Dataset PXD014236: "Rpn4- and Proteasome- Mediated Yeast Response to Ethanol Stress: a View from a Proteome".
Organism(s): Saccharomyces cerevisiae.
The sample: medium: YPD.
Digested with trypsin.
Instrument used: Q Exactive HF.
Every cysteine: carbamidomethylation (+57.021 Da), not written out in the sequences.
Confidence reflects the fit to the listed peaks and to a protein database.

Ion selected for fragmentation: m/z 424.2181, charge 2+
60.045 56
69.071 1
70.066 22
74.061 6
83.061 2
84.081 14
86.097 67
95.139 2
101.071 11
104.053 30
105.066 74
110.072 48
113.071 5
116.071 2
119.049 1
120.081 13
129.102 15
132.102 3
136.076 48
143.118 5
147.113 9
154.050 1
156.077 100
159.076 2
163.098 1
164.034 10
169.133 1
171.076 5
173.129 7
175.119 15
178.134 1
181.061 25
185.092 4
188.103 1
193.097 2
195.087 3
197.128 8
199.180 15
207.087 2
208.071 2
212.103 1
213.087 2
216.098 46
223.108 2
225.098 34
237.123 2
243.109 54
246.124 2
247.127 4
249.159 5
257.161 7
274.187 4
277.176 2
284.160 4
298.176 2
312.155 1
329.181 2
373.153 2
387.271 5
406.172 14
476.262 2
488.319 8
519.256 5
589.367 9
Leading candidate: SQLLYSH - 95%
Modified residues: none
Chemical formula: C38H58N10O12
Calculated monoisotopic mass: 846.4236 Da
Precursor error: -2.3 ppm
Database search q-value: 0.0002
Protein match: Low specificity L-threonine aldolase (GLY1, P37303)
Location: 264-270
Protein's organism: Saccharomyces cerevisiae
Measured neutral mass: 846.422 Da
Cleavage: one end was not made by the enzyme
Order not shown by the fragments: S1-Q2
Matched peaks: 156.077 is y1, 243.109 is y2, 406.172 is y3, 519.256 is y4, 216.098 is b2, 329.181 is b3, 225.098 is y2-H2O, 312.155 is b3-NH3, 60.045 is a1, 188.103 is a2, 86.097 is Imm-L/I, 101.071 is Imm-Q, 110.072 is Imm-H, 136.076 is Imm-Y